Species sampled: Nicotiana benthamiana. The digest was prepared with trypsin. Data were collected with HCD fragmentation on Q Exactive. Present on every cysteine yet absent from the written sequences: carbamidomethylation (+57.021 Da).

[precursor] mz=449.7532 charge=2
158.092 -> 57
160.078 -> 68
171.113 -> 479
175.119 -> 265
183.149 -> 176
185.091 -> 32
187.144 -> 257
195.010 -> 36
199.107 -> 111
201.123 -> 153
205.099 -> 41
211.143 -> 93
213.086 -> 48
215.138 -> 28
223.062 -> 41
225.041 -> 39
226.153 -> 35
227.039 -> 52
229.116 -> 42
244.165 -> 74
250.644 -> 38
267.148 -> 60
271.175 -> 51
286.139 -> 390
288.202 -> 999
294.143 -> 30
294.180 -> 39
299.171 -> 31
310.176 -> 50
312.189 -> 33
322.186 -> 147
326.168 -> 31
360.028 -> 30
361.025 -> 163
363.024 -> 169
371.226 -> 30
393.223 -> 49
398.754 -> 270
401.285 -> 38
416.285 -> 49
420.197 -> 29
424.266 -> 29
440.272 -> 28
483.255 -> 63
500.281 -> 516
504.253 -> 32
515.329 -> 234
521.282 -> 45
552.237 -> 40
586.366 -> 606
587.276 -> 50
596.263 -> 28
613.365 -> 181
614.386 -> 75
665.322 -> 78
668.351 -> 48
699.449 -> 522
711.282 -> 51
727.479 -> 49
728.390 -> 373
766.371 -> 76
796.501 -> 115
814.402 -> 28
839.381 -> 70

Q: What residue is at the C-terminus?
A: It is arginine (R).

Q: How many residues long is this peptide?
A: It contains 8 residues.

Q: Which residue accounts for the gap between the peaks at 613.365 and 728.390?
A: Taking the difference yields 115.025, in agreement with aspartate (D), residue mass 115.027.

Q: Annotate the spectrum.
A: 175.119 y1, 288.202 y2, 500.281 y4, 250.644 y4^2+, 613.365 y5, 728.390 y6, 171.113 b2, 286.139 b3, 158.092 y1-NH3, 271.175 y2-NH3, 483.255 y4-NH3, 183.149 int. IP-CO, 185.091 int. PD-CO, 201.123 int. LD-CO, 211.143 int. IP, 213.086 int. PD, 229.116 int. LD, 326.168 int. DIP

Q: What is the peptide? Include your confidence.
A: GLDIPDIR (0.98)

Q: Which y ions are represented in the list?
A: y1, y2, y4, y5 and y6.

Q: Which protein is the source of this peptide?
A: RNA helicase (LOC104217693, A0A1U7VMW2, Nicotiana sylvestris), residues 794 to 801; it is shared, with other genes numbering 2.

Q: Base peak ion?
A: m/z 288.202, ion y2, the last 2 residues (IR), charge 1+.